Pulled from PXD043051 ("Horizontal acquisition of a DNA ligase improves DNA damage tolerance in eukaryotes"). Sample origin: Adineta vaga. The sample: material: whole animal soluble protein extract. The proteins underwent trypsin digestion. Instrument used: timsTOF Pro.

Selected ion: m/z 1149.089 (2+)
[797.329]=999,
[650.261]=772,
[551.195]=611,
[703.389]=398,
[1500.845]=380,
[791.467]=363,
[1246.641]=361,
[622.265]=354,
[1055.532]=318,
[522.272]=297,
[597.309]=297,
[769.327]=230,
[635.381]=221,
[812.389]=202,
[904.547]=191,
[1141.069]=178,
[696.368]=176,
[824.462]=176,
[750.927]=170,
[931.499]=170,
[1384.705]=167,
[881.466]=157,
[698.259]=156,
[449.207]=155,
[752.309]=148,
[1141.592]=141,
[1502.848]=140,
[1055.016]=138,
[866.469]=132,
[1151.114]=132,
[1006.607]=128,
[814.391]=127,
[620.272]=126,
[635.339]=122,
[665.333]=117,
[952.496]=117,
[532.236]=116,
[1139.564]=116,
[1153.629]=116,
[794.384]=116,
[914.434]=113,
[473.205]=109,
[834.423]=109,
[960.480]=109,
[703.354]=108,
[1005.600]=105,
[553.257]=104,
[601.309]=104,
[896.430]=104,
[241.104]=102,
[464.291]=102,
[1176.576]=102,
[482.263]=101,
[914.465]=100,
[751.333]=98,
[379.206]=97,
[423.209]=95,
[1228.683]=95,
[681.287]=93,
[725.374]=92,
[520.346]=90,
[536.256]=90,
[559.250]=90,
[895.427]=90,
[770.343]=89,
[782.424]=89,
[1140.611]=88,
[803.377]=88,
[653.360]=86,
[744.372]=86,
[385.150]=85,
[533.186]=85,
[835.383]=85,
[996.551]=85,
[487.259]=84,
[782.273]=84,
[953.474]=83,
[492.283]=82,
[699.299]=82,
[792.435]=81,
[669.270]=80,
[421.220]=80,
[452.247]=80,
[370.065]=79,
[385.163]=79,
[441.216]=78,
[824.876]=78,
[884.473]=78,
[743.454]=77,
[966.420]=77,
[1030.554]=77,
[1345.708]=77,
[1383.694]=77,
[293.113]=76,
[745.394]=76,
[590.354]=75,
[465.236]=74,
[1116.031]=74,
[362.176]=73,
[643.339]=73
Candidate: FC[Carbamidomethyl]QDVFPAGQAATIGVDFLIK
ID confidence: probable
Could also be: none
Theoretical neutral mass: 2296.1562 Da; Explained intensity: 32%; Bond coverage: 9 of 20; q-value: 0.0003; Residues whose order the peaks leave open: F1-Q3, P7-A12, G15-V16, F18-K21
Annotated peaks: 520.35: y4, 533.19: b4-H2O, 551.20: b4, 622.27: a5, 635.38: y5, 650.26: b5, 750.93: y15^2, 791.47: y7, 797.33: b6, 824.46: y16^2, 904.55: y8, 931.50: y18^2, 1005.60: y9, 1006.61: y9 13C, 1500.85: y15